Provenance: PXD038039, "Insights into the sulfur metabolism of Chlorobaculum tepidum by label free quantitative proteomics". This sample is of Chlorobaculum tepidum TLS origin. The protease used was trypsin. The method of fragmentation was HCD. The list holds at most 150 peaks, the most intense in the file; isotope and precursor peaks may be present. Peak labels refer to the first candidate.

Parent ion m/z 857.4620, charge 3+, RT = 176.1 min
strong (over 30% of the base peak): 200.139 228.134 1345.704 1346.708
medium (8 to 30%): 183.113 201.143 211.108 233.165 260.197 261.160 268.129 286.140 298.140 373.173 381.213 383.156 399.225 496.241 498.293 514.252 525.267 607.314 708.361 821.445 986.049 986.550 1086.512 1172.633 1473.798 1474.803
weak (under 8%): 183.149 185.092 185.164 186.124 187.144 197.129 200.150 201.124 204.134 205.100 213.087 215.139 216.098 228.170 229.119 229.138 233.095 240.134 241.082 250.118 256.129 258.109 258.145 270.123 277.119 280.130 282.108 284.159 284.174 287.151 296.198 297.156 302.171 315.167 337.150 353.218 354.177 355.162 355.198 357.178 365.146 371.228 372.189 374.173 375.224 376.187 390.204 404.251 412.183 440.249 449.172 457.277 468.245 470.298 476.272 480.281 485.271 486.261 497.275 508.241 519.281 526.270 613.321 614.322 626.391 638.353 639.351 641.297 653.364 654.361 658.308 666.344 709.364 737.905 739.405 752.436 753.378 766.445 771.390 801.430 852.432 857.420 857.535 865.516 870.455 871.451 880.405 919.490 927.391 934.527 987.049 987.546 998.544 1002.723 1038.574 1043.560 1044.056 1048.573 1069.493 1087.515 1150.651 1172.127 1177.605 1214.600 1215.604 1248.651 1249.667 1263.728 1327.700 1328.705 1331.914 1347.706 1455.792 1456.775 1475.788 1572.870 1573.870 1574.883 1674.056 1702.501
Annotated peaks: 260.197 y2+, 375.224 y3+, 476.272 y4+, 607.314 y5+, 708.361 y6+, 821.445 y7+, 934.527 y8+, 1048.573 y9+, 1177.605 y10+, 1248.651 y11+, 1345.704 y12+, 1473.798 y13+, 1572.870 y14+, 986.049 y18++, 1043.560 y19++, 1172.127 y22++, 228.134 b2+, 315.167 b3+, 372.189 b4+, 485.271 b5+, 1327.700 y12-H2O+, 1455.792 y13-H2O+, 1456.775 y13-NH3+, 211.108 b2-NH3+, 297.156 b3-H2O+, 298.140 b3-NH3+, 354.177 b4-H2O+, 355.162 b4-NH3+, 468.245 b5-NH3+, 200.139 a2+, 457.277 a5+, 183.113 LS-H2O internal, 185.092 PS internal, 187.144 TL-CO internal, 197.129 TL-H2O internal, 201.124 LS internal, 205.100 TM-CO internal, 213.087 DP internal, 215.139 TL internal, 228.170 VK internal, 229.119 ID internal, 233.095 TM internal, 240.134 LSG-H2O internal, 258.145 LSG internal, 284.159 STL-H2O internal, 286.140 GID internal, 302.171 STL internal, 357.178 ENL internal, 371.228 LSGI internal, 373.173 SGID internal, 399.225 PSTL internal, 412.183 PAEN internal, 449.172 TMTD internal, 498.293 PSTLV internal, 525.267 PAENL internal, 626.391 PSTLVK internal, 638.353 PAENLI internal, 201.143 a2+ iso1, 229.138 b2+ iso1, 374.173 SGID internal iso1, 526.270 PAENL internal iso1, 639.351 PAENLI internal iso1, 709.364 y6+ iso1, 986.550 y18++ iso1, 987.049 y18++ iso2, 987.546 y18++ iso3, 1044.056 y19++ iso1, 1172.633 y22++ iso1, 1328.705 y12-H2O+ iso1, 1346.708 y12+ iso1, 1347.706 y12+ iso2, 1474.803 y13+ iso1, 1573.870 y14+ iso1, 1574.883 y14+ iso2
Best match: NLSGIDPSTLVKPAENLITMTDIK
Confidence: firm, 99%
Alternatives: none
Modified residues: none | Formula: C112H192N28O38S | Calculated mass: 2569.3673 Da | Mass error: -1.2 ppm | Backbone bonds with an ion: 18 of 23 | Precursor neutral mass: 2569.364 Da | Residues whose order the peaks leave open: N1-L2, P7-L10, I23-K24